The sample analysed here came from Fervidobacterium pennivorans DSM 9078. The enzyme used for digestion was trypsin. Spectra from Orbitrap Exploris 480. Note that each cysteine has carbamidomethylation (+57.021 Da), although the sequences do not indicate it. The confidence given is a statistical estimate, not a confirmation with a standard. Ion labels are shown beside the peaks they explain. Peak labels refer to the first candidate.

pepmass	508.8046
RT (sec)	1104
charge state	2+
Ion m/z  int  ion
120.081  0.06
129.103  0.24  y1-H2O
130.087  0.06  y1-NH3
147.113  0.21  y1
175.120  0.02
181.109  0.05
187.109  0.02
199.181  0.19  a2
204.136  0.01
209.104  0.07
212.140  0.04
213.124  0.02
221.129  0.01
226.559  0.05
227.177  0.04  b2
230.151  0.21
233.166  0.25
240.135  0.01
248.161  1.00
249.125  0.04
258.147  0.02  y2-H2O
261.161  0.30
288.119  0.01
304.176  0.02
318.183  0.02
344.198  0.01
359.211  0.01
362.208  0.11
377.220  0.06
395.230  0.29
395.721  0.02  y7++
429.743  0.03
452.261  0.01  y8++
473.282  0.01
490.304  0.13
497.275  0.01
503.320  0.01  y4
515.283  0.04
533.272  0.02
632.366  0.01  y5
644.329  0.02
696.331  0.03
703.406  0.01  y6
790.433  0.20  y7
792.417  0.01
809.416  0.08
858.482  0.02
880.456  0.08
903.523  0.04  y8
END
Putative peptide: IISAEKVEK (weak); or ILSAEKVEK (weak)
I/L variants: identical fragment masses.
Observed mass: 1015.595 Da
Another precursor seems to contribute: HALYGEATR/2 at m/z 509.26, with 175.120 y1; 209.104 b2; 533.272 y5; 696.331 y6; 809.416 y7; 880.456 y8